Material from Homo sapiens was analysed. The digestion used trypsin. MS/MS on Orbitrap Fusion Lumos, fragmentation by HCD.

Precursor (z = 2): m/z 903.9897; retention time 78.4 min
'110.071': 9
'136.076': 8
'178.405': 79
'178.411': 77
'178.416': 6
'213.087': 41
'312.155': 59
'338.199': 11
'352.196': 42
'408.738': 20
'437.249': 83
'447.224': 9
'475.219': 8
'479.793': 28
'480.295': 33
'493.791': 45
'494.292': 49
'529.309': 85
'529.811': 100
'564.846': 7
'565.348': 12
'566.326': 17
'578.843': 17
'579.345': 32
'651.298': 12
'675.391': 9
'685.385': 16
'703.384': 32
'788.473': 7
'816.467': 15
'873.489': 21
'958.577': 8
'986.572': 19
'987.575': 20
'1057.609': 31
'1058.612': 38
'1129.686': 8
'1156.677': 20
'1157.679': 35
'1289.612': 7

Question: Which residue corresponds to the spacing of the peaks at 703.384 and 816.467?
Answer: The gap equals 113.083 and corresponds to leucine or isoleucine (L/I), which has a residue mass of 113.084.

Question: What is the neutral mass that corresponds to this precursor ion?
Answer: Mass (neutral) 1805.965 Da, computed as (m/z − 1.00728) × 2.

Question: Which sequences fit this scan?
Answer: [TMTpro]-GFGHIGIAVPDVYSA
Reliability: 99%

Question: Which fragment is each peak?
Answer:
Imm-H	110.071
Imm-Y	136.076
internal VPD	312.155
internal PDVY	475.219
b7++	493.791
b7++ isotope	494.292
b8++	529.309
b8++ isotope	529.811
b3	566.326
b9++	578.843
y6	651.298
a4	675.391
b4	703.384
a5	788.473
b5	816.467
b6	873.489
a7	958.577
b7	986.572
b7 isotope	987.575
b8	1057.609
b8 isotope	1058.612
b9	1156.677

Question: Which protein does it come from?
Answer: Lactoylglutathione lyase (GLO1, Q04760), residues 124 to 138.

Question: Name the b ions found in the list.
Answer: b3, b4, b5, b6, b7, b8 and b9.

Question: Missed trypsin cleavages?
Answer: None were missed.